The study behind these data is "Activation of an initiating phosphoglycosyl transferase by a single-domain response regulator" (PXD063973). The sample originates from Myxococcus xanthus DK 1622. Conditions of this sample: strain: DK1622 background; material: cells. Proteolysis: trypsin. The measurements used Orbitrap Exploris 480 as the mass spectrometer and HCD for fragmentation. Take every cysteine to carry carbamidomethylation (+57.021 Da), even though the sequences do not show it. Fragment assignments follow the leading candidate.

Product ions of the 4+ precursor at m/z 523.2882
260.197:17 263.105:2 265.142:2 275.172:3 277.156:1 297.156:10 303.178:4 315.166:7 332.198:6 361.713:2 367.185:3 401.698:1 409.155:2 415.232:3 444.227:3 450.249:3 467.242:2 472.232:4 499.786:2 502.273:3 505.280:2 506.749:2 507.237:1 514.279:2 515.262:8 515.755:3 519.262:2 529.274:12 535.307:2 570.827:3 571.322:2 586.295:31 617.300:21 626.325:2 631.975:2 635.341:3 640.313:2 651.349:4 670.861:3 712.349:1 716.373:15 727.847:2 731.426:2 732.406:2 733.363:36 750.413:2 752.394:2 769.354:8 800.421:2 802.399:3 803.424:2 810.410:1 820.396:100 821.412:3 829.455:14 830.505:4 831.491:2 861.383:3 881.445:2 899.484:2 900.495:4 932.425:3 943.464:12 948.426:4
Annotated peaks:
y2: 260.197
y8(2+): 450.249
y4-18: 472.232
y9(2+): 499.786
b10-18(2+): 502.273
y15(3+): 514.279
y10(2+): 535.307
y11(2+): 570.827
y12(2+): 635.341
b6: 651.349
y13(2+): 670.861
b7-18: 732.406
b7: 750.413
y7: 800.421
y8: 899.484
Proposed peptide: LVAHETVAEAAVVGRPDDLK [90%]
Elemental formula: C91H152N26O30
Calculated mass: 2089.1168 Da
Precursor error: +3.3 ppm
Explained intensity: 13%
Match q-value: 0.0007
Protein: Acetyl-coenzyme A synthetase (acsA, Q1D984)
Protein positions: 549-568
Taxon: Myxococcus xanthus
Specificity: one end was not made by the enzyme